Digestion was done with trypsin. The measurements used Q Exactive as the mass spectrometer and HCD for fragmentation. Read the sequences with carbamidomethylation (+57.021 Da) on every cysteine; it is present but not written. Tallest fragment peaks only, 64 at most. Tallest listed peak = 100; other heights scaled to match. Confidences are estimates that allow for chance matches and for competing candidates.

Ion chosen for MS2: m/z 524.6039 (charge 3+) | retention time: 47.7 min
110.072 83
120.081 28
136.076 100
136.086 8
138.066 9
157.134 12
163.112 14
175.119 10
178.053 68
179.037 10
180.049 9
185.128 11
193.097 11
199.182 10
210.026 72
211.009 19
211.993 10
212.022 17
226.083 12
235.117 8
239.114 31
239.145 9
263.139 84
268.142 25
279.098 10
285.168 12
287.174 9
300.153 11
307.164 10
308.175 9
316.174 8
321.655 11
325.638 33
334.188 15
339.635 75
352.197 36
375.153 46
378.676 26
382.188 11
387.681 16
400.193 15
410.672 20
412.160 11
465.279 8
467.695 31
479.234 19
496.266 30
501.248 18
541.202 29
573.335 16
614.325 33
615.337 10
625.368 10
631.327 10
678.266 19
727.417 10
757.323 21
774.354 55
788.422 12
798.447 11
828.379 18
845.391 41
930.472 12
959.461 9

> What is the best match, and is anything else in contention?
{"QRPNYDALLTHPF": 0.99}

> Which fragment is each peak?
110.07 Imm-H
120.08 Imm-F
136.08 Imm-Y
157.13 int. AL-CO
185.13 int. AL
239.11 int. TH
263.14 y2
268.14 b2-NH3
279.10 int. YD
285.17 b2
321.66 b5-NH3(2+)
334.19 int. LTH-H2O
352.20 int. LTH
378.68 b6-H2O(2+)
382.19 y3-H2O
387.68 b6(2+)
400.19 y3
465.28 int. LLTH
479.23 b4-NH3
496.27 b4
501.25 y4
614.33 y5
727.42 y6
757.32 b6-NH3
774.35 b6
798.45 y7
828.38 b7-NH3
845.39 b7

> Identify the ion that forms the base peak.
At m/z 136.076: Imm-Y, corresponding to the immonium ion of tyrosine.

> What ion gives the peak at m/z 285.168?
Assignment for m/z 285.168: b2, i.e. the first 2 residues (QR), charge 1+.